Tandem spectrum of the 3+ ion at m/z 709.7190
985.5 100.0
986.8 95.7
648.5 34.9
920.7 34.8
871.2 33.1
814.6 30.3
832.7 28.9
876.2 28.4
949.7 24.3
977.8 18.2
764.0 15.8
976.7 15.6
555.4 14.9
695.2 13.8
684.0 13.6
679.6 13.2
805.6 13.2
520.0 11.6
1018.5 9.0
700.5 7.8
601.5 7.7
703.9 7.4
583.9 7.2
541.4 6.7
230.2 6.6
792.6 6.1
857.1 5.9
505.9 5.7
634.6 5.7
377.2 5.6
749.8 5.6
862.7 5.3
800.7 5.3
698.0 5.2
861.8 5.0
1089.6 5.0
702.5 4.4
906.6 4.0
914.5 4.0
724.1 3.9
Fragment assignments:
ion	m/z
y5+	601.5
y9+	1018.5
y10+ +A	1089.6
y11++ +K[+229.1629]	724.1
y13++ +GC[+57.0215]	832.7
y14++ +S	876.2
b1+ +[+229.1629]-F	377.2
b5++	520.0
b7++ +AG	583.9
b8++ +E	648.5
b9++ +A	684.0
b10++ +C[+57.0215]	764.0
b11++ +T	814.6
b12++ +I	871.2
b13++ +V	920.7
b11-H2O++	805.6
b6++ or y13+++	555.4
precursor-H2O+++	703.9
Peptide: [+229.1629]-FSGC[+57.0215]K[+229.1629]AGEAC[+57.0215]TIVLR [99%]
Modified residues: a TMT 6/10/11-plex tag on the N-terminus, carbamidomethylation on C4, a TMT 6/10/11-plex tag on K5 and carbamidomethylation on C10; Formula: C86[13C]8H157N23[15N]2O26S2; Explained intensity: 46%; Measured neutral mass: 2126.135 Da; Order not shown by the fragments: G3-C4, L14-R15

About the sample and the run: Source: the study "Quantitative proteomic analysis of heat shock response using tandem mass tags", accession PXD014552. The sample comes from Saccharomyces cerevisiae. Recorded for this sample: run type: fraction series; method: TMT 2-plex, multinotch SPS-MS3, Orbitrap Fusion; fraction: super-fraction 11. MS2 resolution: low (0.5 m/z tolerance).